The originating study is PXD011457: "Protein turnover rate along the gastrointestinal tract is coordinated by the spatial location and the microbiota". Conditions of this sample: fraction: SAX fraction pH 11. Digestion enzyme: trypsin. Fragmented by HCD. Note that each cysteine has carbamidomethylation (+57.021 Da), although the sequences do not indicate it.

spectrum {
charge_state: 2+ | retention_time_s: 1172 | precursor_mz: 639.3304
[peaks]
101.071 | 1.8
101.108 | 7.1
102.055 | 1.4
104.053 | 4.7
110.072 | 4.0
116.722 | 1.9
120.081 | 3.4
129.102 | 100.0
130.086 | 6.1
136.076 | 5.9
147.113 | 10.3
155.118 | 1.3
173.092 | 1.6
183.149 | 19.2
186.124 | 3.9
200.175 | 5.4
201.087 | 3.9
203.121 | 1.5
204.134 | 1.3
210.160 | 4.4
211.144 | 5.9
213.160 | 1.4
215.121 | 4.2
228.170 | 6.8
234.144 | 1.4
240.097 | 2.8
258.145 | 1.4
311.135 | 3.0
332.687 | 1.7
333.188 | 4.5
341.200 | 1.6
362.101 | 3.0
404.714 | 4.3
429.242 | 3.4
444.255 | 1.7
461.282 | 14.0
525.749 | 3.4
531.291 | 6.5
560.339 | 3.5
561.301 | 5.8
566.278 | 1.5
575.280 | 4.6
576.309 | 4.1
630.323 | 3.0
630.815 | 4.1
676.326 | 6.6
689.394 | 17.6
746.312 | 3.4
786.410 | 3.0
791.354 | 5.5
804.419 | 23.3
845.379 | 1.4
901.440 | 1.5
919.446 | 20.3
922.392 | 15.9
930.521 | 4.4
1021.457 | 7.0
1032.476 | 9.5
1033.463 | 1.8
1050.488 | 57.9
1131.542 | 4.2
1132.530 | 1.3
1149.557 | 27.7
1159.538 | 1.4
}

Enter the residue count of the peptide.
11 residues long.

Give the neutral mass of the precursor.
With 1.00728 as the proton mass, (m/z − 1.00728) × 2 = 1276.646 Da.

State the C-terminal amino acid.
K = lysine.

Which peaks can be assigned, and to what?
147.113 y(1) +K
234.144 y(2) +S
461.282 y(4) +RA
576.309 y(5) +D
689.394 y(6) +L
804.419 y(7) +D
919.446 y(8) +D
1050.488 y(9) +M
525.749 y(9) 2+
1149.557 y(10) +V
575.280 y(10) 2+
228.170 b(2) +KV
1131.542 b(10)
566.278 b(10) 2+
129.102 y(1)-H2O
130.086 y(1)-NH3
444.255 y(4)-NH3
786.410 y(7)-H2O
901.440 y(8)-H2O
1032.476 y(9)-H2O
1033.463 y(9)-NH3
1132.530 y(10)-NH3
210.160 b(2)-H2O
211.144 b(2)-NH3
341.200 b(3)-H2O
101.108 a(1)
200.175 a(2)
630.323 precursor-H2O 2+
630.815 precursor-NH3 2+
362.101 int(MDD)
104.053 imm(M)

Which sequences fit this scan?
1) KVMDDLDRASK, 0.99

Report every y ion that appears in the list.
y1, y2, y4, y5, y6, y7, y8, y9 and y10.

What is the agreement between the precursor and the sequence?
The theoretical m/z is 639.3295, which gives an error of +1.3 ppm.

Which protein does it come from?
Alanine--tRNA ligase, cytoplasmic (Aars1, Q8BGQ7), residues 824 to 834.